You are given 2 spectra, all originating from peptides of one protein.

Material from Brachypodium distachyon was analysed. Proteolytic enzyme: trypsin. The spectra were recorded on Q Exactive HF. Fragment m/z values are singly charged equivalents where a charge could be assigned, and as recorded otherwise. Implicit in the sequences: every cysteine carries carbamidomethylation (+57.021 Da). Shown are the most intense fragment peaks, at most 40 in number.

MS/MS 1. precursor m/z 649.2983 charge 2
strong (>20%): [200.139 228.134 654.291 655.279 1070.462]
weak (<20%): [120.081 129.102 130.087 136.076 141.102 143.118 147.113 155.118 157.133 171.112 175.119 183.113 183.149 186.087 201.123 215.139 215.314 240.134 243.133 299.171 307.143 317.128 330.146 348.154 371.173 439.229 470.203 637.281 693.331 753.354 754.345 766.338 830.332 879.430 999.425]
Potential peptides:
1) NIAN(+0.98)MVPSYCK (probable, 90%)
Marked peaks: 129.102 y1-H2O, 130.087 y1-NH3, 136.076 Imm-Y, 147.113 y1, 200.139 a2, 228.134 b2, 299.171 b3, 307.143 y2, 330.146 int PSY-H2O, 348.154 int PSY, 470.203 y3, 654.291 y5, 753.354 y6, 999.425 y8, 1070.462 y9

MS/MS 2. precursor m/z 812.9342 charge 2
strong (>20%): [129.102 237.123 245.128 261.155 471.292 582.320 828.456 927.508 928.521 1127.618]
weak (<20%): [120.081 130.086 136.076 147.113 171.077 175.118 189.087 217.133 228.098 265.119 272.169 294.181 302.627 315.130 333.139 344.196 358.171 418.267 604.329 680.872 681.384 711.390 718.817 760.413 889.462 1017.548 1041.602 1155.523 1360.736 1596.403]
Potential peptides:
1) TYPFVKEGVAN(+0.98)GTLK (confident, 98%)
Marked peaks: 120.081 Imm-F, 129.102 y1-H2O, 130.086 y1-NH3, 136.076 Imm-Y, 147.113 y1, 237.123 a2, 265.119 b2, 344.196 int PFV, 418.267 y4, 604.329 y6, 680.872 y13++, 760.413 y8, 889.462 y9, 1017.548 y10, 1360.736 y13

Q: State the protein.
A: Carbonic anhydrase (LOC100834303, A0A0Q3GCH7).

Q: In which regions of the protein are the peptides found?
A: NIANMVPSYCK (140-150), TYPFVKEGVANGTLK (244-258).

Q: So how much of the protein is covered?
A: Residue count: 26 covered of 276 total (9%).